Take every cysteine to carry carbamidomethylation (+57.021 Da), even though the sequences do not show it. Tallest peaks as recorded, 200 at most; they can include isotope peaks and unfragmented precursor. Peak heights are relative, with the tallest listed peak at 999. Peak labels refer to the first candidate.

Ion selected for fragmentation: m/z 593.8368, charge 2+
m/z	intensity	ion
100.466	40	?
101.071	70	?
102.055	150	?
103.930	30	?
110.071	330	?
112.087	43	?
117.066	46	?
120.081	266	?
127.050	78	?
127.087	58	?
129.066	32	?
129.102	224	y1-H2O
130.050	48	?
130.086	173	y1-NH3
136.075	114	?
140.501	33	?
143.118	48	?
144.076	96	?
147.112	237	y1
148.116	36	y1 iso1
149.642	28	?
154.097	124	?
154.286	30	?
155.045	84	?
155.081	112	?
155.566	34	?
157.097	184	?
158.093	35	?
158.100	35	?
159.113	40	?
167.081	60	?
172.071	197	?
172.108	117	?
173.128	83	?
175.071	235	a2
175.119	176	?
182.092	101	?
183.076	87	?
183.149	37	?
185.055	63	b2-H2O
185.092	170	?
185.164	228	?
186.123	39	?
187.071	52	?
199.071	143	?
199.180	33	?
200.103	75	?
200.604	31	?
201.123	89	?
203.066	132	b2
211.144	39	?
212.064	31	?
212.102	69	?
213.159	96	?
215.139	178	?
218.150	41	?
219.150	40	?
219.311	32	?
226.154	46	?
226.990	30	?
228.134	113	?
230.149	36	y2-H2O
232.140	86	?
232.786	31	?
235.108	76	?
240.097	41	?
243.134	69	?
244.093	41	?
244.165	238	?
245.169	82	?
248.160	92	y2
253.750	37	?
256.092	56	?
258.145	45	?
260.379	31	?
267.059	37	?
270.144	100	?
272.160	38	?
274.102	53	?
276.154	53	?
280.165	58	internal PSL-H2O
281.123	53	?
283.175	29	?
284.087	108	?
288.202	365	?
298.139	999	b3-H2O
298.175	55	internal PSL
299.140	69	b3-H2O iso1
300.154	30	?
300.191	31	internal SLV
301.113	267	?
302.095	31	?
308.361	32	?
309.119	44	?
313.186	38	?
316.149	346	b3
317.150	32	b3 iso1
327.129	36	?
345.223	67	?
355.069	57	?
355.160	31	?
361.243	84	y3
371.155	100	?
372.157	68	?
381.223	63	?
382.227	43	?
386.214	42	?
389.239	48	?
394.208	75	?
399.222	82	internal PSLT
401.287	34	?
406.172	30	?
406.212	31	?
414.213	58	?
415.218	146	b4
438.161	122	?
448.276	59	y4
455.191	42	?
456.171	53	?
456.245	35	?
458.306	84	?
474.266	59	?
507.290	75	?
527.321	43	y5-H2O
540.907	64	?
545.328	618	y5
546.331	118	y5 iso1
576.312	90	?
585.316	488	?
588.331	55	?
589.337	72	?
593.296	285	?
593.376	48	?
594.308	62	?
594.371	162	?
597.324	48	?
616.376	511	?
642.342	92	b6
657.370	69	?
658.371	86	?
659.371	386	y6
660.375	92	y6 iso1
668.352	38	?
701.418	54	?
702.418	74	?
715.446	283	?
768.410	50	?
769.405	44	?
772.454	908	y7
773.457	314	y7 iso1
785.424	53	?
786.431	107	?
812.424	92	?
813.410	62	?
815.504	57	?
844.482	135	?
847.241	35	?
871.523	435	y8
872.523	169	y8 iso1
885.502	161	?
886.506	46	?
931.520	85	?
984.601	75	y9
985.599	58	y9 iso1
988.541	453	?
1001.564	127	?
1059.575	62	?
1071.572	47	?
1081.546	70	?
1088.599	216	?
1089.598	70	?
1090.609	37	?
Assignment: DSLVLNPSLTK (confidence 99%)
Modifications: none
Elemental formula: C52H91N13O18
Monoisotopic mass: 1185.6605 Da
Precursor error: -1.2 ppm
Explained intensity: 34%
Backbone bonds with an ion: 9 of 10
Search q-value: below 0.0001
Protein: Protein TIC 214 (TIC214, P56785)
Order not shown by the fragments: D1-S2

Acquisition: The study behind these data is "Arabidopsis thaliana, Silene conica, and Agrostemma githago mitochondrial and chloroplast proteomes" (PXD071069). Experimental condition: organism: Arabidopsis thaliana; strain: Col-0; material: purified chloroplasts from rosette leaves; time: about 9 weeks after sowing; medium: potting mix, short day (10 h light); extract: PreOmics iST lysis, S-trap tryptic digest. Proteins were proteolysed with trypsin. For these measurements the instrument was Q Exactive HF and fragmentation was done by HCD.